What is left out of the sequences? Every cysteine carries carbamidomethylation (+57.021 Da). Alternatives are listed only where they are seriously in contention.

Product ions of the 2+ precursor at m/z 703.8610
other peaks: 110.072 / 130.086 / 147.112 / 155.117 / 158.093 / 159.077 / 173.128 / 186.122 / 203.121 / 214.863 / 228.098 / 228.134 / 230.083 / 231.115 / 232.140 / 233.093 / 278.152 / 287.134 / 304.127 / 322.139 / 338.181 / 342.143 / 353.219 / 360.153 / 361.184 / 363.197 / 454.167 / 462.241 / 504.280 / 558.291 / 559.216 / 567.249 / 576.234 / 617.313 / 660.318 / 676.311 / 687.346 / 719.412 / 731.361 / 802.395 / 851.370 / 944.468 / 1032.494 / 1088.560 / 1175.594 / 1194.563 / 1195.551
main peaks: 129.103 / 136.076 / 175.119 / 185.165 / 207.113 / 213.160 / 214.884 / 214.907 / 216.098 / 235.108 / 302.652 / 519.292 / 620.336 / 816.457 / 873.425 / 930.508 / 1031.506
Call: LVYSAAANAAHYR (confidence 99%)
Formula: C63H95N19O18 | Theoretical neutral mass: 1405.7102 Da | Precursor error: -2.0 ppm | Bonds covered: 9 of 12 | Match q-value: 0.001 | Neutral mass: 1405.707 Da | Order not fixed by the main ion series: L1-V2, A9-H11
Assigned peaks:
ion	m/z
y1 +R	175.119
y2 +Y	338.181
y5 +AAH	617.313
y6 +N	731.361
y7 +A	802.395
y8 +A	873.425
y9 +A	944.468
y10 +S	1031.506
y11 +Y	1194.563
b2 +LV	213.160
y1-NH3	158.093
a2	185.165
YSA-H2O internal	304.127
YSA internal	322.139
imm H	110.072
imm Y	136.076

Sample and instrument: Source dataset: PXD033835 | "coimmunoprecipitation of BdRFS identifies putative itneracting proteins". The specimen is from Brachypodium distachyon. Protein cleavage by trypsin. Instrument: Q Exactive HF, HCD.